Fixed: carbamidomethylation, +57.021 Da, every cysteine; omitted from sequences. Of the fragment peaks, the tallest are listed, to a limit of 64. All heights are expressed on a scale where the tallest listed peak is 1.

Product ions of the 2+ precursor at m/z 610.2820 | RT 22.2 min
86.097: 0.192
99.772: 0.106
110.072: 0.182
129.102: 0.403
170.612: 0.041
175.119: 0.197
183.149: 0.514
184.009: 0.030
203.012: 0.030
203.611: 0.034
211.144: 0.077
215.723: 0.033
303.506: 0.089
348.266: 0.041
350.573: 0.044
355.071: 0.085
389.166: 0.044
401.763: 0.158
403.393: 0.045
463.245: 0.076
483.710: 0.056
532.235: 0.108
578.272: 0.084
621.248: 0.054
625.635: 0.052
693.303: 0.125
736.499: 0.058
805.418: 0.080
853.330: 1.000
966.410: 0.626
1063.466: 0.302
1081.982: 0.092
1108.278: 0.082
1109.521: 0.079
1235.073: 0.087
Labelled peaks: y1 (175.119), y3 (463.245), y4 (578.272), y5 (693.303), y6 (853.330), y7 (966.410), y7++ (483.710), y8 (1063.466), y8++ (532.235), a2 (129.102), int. PL-CO (183.149), int. PL (211.144), imm(L/I) (86.097)
Matches:
1) GVPLCDDCKR (prob. 0.99)
PTMs: only the fixed ones | Elemental formula: C48H82N16O17S2 | Error: +0.8 ppm | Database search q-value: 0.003 | Source protein: Saposin containing protein (G4LVS4) | Location: 129-138 | Taxon: Schistosoma mansoni | Residues whose order the peaks leave open: G1-V2, C8-K9

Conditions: The sample comes from Schistosoma mansoni. Sample details: material: esophageal fragment; time: adult, 45 days after mouse infection. Digest: trypsin.